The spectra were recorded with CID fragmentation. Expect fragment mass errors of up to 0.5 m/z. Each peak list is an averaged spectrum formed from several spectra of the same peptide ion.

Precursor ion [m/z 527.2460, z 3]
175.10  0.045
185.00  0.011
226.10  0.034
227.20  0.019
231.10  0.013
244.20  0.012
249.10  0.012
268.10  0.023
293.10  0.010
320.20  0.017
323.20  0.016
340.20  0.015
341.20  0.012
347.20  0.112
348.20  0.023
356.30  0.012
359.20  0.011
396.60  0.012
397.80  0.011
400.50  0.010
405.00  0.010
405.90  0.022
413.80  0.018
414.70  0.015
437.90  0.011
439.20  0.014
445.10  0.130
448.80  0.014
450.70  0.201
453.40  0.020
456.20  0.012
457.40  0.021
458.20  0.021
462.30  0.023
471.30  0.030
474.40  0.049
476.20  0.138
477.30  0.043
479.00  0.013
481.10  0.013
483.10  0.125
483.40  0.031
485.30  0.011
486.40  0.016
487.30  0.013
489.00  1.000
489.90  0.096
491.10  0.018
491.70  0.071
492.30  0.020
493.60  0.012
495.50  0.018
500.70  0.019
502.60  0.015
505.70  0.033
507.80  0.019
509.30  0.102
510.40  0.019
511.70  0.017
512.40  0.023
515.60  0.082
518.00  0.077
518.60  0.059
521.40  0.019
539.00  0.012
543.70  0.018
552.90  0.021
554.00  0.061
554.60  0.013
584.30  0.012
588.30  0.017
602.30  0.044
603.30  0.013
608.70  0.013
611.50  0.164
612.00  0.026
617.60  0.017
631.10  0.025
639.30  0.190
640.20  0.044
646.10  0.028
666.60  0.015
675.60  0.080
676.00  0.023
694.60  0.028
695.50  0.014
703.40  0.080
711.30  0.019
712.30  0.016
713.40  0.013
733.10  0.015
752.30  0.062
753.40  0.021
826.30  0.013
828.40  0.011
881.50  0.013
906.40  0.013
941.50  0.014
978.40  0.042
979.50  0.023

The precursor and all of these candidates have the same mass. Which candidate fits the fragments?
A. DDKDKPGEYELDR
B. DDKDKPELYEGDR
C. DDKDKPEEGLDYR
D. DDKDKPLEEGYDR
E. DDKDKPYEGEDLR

Best fit: B

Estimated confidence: confident, 99%
Ions assigned:
175.10 y1
347.20 y3
476.20 y4
639.30 y5
752.30 y6
978.40 y8
554.00 y9²⁺
611.50 y10²⁺
675.60 y11²⁺
450.70 y11³⁺
489.00 y12³⁺
602.30 b5
471.30 b8²⁺
552.90 b9²⁺
703.40 b12²⁺
483.10 y12-H2O³⁺
477.30 y4 M+1
603.30 b5 M+1
640.20 y5 M+1
753.40 y6 M+1
979.50 y8 M+1